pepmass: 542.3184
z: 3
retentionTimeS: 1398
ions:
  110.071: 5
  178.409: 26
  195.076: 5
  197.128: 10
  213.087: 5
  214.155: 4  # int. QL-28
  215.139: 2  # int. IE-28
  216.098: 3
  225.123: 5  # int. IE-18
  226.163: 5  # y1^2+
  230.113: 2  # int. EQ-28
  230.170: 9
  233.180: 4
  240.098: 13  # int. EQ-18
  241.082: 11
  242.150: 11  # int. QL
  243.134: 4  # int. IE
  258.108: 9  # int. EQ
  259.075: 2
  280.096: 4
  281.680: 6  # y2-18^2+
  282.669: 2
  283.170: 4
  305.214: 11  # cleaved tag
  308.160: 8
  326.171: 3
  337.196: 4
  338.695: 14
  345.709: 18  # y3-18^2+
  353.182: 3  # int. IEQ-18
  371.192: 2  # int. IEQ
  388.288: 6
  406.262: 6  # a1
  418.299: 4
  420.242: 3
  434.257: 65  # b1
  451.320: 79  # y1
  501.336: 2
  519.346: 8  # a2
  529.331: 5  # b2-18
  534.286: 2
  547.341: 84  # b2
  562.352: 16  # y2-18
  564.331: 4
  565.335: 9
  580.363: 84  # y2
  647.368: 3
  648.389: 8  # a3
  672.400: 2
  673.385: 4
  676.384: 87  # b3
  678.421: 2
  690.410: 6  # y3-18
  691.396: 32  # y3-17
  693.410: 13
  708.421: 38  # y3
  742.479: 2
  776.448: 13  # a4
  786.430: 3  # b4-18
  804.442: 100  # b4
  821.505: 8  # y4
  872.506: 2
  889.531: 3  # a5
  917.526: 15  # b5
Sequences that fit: {"[TMTpro]-EIEQLQEK[TMTpro]": 0.99}
Elemental formula: C59[13C]14H123N13[15N]4O23; Calculated monoisotopic mass: 1623.9329 Da; Explained intensity: 81%; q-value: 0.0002; Protein match: Protein MIS12 homolog (MIS12, Q9H081); Organism: Homo sapiens; Neutral mass: 1623.933 Da

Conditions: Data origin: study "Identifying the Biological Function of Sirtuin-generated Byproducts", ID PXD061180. Sampled organism(s): Homo sapiens. Sample details: strain: HCT116; material: cell lysate; extract: soluble fraction after 48-58 °C heat gradient; multiplexed treatments: water control, O-acetyl-ADP-ribose, ADP-ribose, nicotinamide, NAD, AMP (1 mM each). Proteolysis was carried out with trypsin. How were the spectra acquired? On Orbitrap Fusion Lumos, using HCD.